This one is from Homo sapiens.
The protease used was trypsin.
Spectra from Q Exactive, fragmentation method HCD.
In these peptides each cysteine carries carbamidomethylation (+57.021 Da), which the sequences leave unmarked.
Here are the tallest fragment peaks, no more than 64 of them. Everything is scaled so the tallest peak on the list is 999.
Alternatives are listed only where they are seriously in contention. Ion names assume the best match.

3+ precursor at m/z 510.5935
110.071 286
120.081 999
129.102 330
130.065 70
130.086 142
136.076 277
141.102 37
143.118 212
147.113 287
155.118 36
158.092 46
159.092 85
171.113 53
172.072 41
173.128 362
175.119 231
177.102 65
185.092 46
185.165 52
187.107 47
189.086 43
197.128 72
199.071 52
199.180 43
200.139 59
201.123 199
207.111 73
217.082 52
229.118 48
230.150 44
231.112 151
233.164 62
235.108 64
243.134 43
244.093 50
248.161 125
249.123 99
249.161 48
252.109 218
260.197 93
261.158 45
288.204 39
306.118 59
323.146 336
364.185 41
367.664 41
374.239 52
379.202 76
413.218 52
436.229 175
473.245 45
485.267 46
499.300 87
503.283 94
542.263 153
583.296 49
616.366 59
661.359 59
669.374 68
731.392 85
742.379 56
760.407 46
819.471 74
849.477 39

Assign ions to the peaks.
147.113 -> y1, 260.197 -> y2, 374.239 -> y3, 503.283 -> y4, 616.366 -> y5, 731.392 -> y6, 252.109 -> b2, 323.146 -> b3, 436.229 -> b4, 583.296 -> b5, 129.102 -> y1-18, 130.086 -> y1-17, 485.267 -> y4-18, 306.118 -> b3-17, 189.086 -> int. SE-28, 199.071 -> int. SE-18, 201.123 -> int. DL-28, 207.111 -> int. FS-28, 217.082 -> int. SE, 229.118 -> int. DL, 233.164 -> int. IF-28, 235.108 -> int. FS, 243.134 -> int. LE, 244.093 -> int. EN, 261.158 -> int. IF, 110.071 -> immonium H, 120.081 -> immonium F

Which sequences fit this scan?
NHAIFSEDLENLK, 99%

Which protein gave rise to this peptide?
Transcription termination factor 3, mitochondrial (MTERF3, Q96E29), residues 212 to 224.

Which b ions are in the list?
b2, b3, b4 and b5.

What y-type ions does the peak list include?
y1, y2, y3, y4, y5 and y6.